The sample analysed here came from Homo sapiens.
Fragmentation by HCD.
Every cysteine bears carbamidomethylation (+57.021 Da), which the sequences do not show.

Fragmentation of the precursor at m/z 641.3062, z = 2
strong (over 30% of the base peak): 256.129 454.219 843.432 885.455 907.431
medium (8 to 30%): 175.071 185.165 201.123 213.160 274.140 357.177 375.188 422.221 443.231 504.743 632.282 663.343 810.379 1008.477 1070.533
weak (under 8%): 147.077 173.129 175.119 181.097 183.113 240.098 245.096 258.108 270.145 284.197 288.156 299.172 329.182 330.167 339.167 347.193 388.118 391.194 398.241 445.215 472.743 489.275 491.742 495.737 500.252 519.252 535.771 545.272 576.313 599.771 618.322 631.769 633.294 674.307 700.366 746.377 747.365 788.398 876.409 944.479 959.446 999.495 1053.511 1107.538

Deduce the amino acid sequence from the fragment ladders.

The precursor ion (m/z 641.3062, charge 2+) has a neutral mass of 1280.598 Da.

y fragments, read from the C-terminus, starting with one water and one proton (19.018):
y1 175.119: +156.101 = R
y 489.275: +314.156 = a gap that may be K + W, or Q + W (this step gives no order)
y 576.313: +87.038 = S
y 663.343: +87.030 = S
y 810.379: +147.036 = M(+15.99)
y 907.431: +97.052 = P
y 1008.477: +101.046 = T
y 1107.538: +99.061 = V
Between the last y ion and the whole peptide (MH+): 174.07 = a gap consistent with S + S

Stepping through the b ions from the N-terminus, beginning from a proton (1.007):
b2 175.071: +174.064 = a gap consistent with S + S
b3 274.140: +99.069 = V
b4 375.188: +101.048 = T

That gives [174.064]VTPM[Oxidation]SS[314.156]R; these steps do not settle the rest.

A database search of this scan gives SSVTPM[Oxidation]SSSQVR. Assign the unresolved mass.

174.064 = SS (calculated 174.064)
314.156 = SQV (calculated 314.159)
Its calculated mass is 1280.603 Da, and the precursor gives 1280.598.

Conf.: 99%
Annotated peaks: 175.12 is y1+ | 489.28 is y4+ | 576.31 is y5+ | 663.34 is y6+ | 810.38 is y7+ | 907.43 is y8+ | 454.22 is y8++ | 1008.48 is y9+ | 504.74 is y9++ | 1107.54 is y10+ | 175.07 is b2+ | 274.14 is b3+ | 375.19 is b4+ | 746.38 is y7-CH4SO+ | 843.43 is y8-CH4SO+ | 422.22 is y8-CH4SO++ | 445.22 is y8-H2O++ | 944.48 is y9-CH4SO+ | 472.74 is y9-CH4SO++ | 495.74 is y9-H2O++ | 545.27 is y10-H2O++ | 256.13 is b3-H2O+ | 357.18 is b4-H2O+ | 147.08 is a2+ | 347.19 is a4+ | 173.13 is internal-VT-CO | 183.11 is internal-VT-H2O | 201.12 is internal-VT | 245.10 is internal-PM[Oxidation] | 270.15 is internal-SVT-H2O | 288.16 is internal-SVT